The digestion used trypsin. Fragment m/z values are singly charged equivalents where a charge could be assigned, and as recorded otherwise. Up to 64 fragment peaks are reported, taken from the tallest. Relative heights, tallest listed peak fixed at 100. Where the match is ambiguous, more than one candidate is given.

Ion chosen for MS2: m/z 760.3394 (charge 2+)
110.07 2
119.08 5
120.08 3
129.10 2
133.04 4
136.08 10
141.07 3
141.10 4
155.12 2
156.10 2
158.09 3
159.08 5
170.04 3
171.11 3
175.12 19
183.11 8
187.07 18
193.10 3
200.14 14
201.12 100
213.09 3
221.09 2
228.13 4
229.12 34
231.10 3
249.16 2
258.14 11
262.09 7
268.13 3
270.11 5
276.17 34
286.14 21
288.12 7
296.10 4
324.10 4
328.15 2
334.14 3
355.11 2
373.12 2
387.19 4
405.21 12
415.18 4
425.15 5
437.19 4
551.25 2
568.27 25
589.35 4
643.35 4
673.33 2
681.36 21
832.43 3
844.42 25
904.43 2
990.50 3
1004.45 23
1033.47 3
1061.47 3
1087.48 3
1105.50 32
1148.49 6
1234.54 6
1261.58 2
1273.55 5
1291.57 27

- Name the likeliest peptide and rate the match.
  DLGETC(+57.02)YLYETR
Posterior probability: 0.99
Not ruled out: none

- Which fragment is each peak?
  175.12: y1+; 276.17: y2+; 405.21: y3+; 568.27: y4+; 681.36: y5+; 844.42: y6+; 1004.45: y7+; 1105.50: y8+; 1234.54: y9+; 1291.57: y10+; 229.12: b2+; 286.14: b3+; 415.18: b4+; 158.09: y1-NH3+; 551.25: y4-NH3+; 1087.48: y8-H2O+; 1273.55: y10-H2O+; 268.13: b3-H2O+; 201.12: a2+; 258.14: a3+; 387.19: a4+; 159.08: internal-GE-CO; 171.11: internal-LG; 187.07: internal-GE; 213.09: internal-ET-H2O; 231.10: internal-ET; 262.09: internal-TC(+57.02); 270.11: internal-GET-H2O; 288.12: internal-GET; 296.10: internal-C(+57.02)Y-CO; 324.10: internal-C(+57.02)Y; 425.15: internal-TC(+57.02)Y; 437.19: internal-C(+57.02)YL; 133.04: imm(C(cam)); 136.08: imm(Y)

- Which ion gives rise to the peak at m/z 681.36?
  The peak at m/z 681.36 belongs to y5+, i.e. the last 5 residues (LYETR), charge 1+.

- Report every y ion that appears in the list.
  y1, y2, y3, y4, y5, y6, y7, y8, y9 and y10.